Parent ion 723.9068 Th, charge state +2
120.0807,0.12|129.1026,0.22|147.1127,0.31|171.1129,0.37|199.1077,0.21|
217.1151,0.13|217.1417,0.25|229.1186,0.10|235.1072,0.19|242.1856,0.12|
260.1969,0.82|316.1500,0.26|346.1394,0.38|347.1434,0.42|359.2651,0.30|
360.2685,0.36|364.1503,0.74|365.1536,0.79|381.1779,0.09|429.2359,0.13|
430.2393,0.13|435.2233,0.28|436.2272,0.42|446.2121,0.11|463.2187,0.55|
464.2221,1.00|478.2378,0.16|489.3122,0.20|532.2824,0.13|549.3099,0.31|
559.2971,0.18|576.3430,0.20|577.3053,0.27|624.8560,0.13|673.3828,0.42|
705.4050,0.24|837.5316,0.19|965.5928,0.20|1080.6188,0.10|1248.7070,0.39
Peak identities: 147.1127: y1 | 837.5316: y7 | 965.5928: y9 | 1080.6188: y10 | 1248.7070: y12 | 624.8560: y12 2+ | 673.3828: y13 2+ | 199.1077: b2 | 129.1026: y1-H2O | 171.1129: a2 | 381.1779: internal PPAN[+0.9840]
Possible sequences:
  TPPAN[+0.9840]GAPPRVLQK (medium)
  TPPAN[+0.9840]GAPPRVQLK (very low)
The order of two neighbouring residues is in doubt.
Observed mass: 1445.799 Da

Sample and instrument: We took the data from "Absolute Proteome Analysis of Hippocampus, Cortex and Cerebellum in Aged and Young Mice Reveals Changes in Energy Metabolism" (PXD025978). The sample was prepared from Mus musculus. Experimental condition: strain: C57BL/10J; extract: SDS lysate, MED FASP LysC and trypsin digest. Proteolysis was carried out with trypsin. Mass spectrometer: Q Exactive HF. Fragmentation method: HCD.